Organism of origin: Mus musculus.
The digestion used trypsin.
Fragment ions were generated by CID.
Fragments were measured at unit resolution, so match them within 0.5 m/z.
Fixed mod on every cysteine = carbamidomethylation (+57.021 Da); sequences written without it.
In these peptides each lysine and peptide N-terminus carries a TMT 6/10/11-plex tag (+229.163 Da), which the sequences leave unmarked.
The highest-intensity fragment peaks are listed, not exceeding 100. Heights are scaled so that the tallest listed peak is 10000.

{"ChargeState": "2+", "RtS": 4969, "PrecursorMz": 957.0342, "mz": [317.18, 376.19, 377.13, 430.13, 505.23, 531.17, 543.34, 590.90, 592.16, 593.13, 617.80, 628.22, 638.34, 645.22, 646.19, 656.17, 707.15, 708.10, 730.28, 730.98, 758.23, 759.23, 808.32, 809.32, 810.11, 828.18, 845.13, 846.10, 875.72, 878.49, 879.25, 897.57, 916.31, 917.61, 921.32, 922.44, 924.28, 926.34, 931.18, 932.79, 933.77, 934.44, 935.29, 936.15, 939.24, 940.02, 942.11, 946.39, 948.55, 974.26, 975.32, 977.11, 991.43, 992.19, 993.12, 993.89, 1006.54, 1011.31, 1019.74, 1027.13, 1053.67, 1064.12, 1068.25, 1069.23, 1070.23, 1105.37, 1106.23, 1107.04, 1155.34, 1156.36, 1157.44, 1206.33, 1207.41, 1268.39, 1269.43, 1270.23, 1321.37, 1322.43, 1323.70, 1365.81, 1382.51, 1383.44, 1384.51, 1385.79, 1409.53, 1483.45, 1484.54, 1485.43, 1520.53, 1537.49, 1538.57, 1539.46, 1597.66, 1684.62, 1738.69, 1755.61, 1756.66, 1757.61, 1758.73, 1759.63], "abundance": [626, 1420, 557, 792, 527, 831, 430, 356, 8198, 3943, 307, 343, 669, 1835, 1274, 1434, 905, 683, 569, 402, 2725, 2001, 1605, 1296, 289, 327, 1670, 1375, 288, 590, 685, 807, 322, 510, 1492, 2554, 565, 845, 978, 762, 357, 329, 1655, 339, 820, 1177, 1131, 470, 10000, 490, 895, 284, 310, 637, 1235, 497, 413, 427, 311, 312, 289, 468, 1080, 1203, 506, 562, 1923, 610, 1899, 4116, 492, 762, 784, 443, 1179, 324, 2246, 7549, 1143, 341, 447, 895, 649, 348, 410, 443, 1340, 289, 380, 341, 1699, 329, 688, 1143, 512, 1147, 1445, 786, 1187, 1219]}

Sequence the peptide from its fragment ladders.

With m/z 957.0342 and charge 2+, the precursor has a neutral mass of 1912.054 Da.

With water plus a proton (19.018) as the starting point, the y ladder from the C-terminus reads:
y1 376.19: +357.17 = K(+229.16)
y2 505.23: +129.04 = E
y3 592.16: +86.93 = S
y4 707.15: +114.99 = D
y5 808.32: +101.17 = T
y6 921.32: +113.00 = L/I
y7 1068.25: +146.93 = F
y8 1155.34: +87.09 = S
y9 1268.39: +113.05 = L/I
y10 1382.51: +114.12 = N
From the last y ion to the intact peptide (MH+): 530.55 = maybe D + W, after taking off the terminal +229.16; order not shown

The b series goes from the N-terminus, and its starting value is a proton (1.007):
b1 317.18: +316.17 = S with the terminal +229.16
b2 430.13: +112.95 = L/I
b3 531.17: +101.04 = T
b4 645.22: +114.05 = N
b5 758.23: +113.01 = L/I
b6 845.13: +86.90 = S
b7 992.19: +147.06 = F
b8 1105.37: +113.18 = L/I
b9 1206.33: +100.96 = T
b10 1321.37: +115.04 = D
b12 1537.49: +216.12 = maybe D + T, or E + S; order not shown
Delta mass, final b ion to full peptide (MH+ minus water): 357.56 = K(+229.16)

The peptide comes out as SLTNLSFLTDSEK, calculated mass 1912.056 Da. Note that the steps do not separate L from I.

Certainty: almost certain
Annotated peaks:
ion	m/z
y3	592.16
y3 M+1	593.13
b5	758.23
b10	1321.37
y8	1155.34
b4	645.22
b6	845.13
y5	808.32
y6	921.32
y1	376.19
y7	1068.25
y4	707.15
b7-NH3	975.32
b3	531.17
b2	430.13
b9	1206.33
b7	992.19
b1	317.18
a5	730.28
b8	1105.37
y2	505.23
b7-H2O	974.26
y10	1382.51
y9	1268.39
b12-NH3	1520.53
b4-NH3	628.22
b12	1537.49
b6-NH3	828.18